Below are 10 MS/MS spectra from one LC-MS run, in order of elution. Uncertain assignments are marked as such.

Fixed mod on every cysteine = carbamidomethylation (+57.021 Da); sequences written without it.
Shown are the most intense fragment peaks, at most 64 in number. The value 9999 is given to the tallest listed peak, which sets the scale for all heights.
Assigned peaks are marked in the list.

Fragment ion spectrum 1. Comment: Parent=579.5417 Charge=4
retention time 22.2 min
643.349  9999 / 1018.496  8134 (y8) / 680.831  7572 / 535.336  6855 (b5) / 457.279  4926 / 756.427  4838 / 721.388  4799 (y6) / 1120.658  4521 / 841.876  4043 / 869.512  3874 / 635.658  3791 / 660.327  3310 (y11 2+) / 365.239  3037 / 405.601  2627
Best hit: KHVAVVCDSSTICHNTFLAR
P(correct): 0.60
Other possibilities: none of these (0.40)

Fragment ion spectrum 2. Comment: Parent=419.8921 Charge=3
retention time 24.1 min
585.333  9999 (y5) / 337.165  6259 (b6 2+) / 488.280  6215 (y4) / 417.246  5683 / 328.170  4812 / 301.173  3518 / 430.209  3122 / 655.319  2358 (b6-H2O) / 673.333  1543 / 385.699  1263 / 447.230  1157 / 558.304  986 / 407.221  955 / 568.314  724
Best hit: VRSESNPLAER
P(correct): 0.60
Other possibilities: none of these (0.40)

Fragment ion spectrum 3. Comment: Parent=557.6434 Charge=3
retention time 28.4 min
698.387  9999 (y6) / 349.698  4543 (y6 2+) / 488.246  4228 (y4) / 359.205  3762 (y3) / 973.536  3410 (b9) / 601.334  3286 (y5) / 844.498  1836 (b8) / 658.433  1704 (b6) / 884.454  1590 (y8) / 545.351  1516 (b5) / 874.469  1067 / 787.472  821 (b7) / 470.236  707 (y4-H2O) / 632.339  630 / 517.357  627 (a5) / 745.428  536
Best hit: KIGVFIEGEPIEPSR
P(correct): 0.99
Formula: C76H123N19O23 | Monoisotopic mass: 1669.9039 Da | Precursor error: +2.7 ppm

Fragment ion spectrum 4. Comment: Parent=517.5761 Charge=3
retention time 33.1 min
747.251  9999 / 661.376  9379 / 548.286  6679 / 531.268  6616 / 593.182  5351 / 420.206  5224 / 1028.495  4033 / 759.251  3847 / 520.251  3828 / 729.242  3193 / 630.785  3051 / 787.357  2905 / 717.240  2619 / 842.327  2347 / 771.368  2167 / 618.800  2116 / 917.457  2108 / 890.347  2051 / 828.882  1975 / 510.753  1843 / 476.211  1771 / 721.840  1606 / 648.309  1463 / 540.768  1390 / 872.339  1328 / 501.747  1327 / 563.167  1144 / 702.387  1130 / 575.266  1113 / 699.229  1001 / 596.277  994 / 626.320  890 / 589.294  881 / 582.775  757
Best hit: no peptide assigned

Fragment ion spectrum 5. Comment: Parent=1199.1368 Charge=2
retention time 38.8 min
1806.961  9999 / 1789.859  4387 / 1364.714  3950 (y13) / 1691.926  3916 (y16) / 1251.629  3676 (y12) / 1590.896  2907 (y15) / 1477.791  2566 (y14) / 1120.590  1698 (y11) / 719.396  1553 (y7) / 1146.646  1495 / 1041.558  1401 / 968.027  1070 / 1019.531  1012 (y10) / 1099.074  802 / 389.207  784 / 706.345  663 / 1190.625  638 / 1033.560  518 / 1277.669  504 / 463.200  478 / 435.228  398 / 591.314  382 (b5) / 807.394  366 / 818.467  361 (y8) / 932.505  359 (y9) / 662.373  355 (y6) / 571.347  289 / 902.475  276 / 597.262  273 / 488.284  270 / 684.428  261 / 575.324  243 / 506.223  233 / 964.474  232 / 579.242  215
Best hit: TVDFKNTLLIMTSNVGSSVIEK as its M+1 isotope
P(correct): 0.90
Formula: C105H178N26O35S | Monoisotopic mass: 2395.2669 Da

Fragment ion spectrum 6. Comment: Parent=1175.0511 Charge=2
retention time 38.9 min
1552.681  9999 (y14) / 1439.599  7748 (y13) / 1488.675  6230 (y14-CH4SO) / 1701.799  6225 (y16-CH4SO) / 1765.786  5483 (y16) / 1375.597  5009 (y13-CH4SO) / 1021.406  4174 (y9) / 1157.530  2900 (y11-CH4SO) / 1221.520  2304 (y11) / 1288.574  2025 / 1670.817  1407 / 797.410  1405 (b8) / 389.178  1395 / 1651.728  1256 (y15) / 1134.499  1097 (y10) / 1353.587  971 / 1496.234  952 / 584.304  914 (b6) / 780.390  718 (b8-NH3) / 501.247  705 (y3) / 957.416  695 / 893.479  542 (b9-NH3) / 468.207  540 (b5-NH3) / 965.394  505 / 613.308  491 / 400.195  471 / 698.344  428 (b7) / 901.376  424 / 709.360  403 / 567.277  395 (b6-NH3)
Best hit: AIADNVNVLSMSLGGGM[+15.9949]SDYYR
P(correct): 0.90
Formula: C99H157N27O35S2 | Monoisotopic mass: 2348.0777 Da | Precursor error: +4.2 ppm

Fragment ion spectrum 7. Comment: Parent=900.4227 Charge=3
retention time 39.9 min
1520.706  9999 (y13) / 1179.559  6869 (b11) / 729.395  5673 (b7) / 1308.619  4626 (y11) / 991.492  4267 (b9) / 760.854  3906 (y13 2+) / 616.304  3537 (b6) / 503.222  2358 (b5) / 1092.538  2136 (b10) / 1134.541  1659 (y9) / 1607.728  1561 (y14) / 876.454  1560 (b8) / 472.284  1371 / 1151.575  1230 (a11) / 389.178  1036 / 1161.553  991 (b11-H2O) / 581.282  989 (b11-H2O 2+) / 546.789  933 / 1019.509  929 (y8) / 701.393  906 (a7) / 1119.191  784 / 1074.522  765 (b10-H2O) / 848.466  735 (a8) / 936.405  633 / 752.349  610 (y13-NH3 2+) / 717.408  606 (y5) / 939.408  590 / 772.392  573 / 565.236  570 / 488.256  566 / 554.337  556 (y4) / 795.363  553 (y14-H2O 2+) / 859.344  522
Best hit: RSSGDILFDTSPDSSDSNTYFIFK
P(correct): 0.99
Formula: C119H175N29O43 | Monoisotopic mass: 2698.2399 Da | Precursor error: +2.4 ppm

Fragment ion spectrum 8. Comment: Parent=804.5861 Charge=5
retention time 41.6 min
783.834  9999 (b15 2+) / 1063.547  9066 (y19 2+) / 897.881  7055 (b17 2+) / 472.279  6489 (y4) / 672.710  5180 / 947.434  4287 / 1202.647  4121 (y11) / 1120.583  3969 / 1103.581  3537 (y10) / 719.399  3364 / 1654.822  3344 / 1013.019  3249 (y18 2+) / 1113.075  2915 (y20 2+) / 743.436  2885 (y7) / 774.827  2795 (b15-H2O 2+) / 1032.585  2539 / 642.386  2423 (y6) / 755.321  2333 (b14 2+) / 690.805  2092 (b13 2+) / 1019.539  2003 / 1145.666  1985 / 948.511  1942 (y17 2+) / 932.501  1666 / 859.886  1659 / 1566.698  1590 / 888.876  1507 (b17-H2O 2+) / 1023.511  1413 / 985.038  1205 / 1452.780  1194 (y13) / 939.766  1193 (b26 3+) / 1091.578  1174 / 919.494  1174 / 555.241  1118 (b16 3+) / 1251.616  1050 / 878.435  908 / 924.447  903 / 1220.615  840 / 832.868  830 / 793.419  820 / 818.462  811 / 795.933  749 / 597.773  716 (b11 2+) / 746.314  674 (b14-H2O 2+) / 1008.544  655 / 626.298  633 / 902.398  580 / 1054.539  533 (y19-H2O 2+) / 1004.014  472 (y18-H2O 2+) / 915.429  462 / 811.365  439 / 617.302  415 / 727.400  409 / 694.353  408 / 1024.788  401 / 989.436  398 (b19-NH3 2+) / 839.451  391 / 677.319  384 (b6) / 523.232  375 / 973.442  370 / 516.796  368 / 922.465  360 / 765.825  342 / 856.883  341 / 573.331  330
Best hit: GKEM[+15.9949]SKAESETGEEGPMVTESDIQHIVSSWTGIPVEK
P(correct): 0.90
Formula: C170H272N44O64S2 | Monoisotopic mass: 4017.8823 Da | Precursor error: +2.9 ppm

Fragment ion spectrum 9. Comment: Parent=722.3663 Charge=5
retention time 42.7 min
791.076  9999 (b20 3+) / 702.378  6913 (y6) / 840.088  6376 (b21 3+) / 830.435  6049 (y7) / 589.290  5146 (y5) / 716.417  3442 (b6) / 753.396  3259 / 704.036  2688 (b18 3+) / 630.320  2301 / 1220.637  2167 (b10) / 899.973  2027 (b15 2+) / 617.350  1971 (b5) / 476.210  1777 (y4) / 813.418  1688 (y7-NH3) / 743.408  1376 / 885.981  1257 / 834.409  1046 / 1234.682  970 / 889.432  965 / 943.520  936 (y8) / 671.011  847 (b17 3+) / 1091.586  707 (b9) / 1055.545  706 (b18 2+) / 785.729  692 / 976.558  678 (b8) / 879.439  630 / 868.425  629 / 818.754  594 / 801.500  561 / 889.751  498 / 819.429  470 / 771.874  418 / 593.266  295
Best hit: RPYTVVLFDEIEKAHPDVFNM[+15.9949]M[+15.9949]LQILEDGR
P(correct): 0.99
Formula: C161H251N41O49S2 | Monoisotopic mass: 3606.7851 Da | Precursor error: +2.8 ppm

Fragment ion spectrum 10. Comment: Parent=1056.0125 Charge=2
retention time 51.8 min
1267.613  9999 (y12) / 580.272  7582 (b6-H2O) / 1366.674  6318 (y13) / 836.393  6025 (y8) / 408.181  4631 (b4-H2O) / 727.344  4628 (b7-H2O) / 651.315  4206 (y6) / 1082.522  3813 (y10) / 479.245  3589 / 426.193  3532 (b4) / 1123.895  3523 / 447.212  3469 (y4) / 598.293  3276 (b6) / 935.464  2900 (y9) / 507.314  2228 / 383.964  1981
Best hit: [-17.0265]-QNLSATFVNAFVNAGFGQDK
P(correct): 0.90
Formula: C95H139N25O30 | Monoisotopic mass: 2110.0120 Da | Precursor error: -0.7 ppm

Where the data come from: The sample originates from Arabidopsis thaliana. The digest was prepared with trypsin. These spectra were measured on Q Exactive.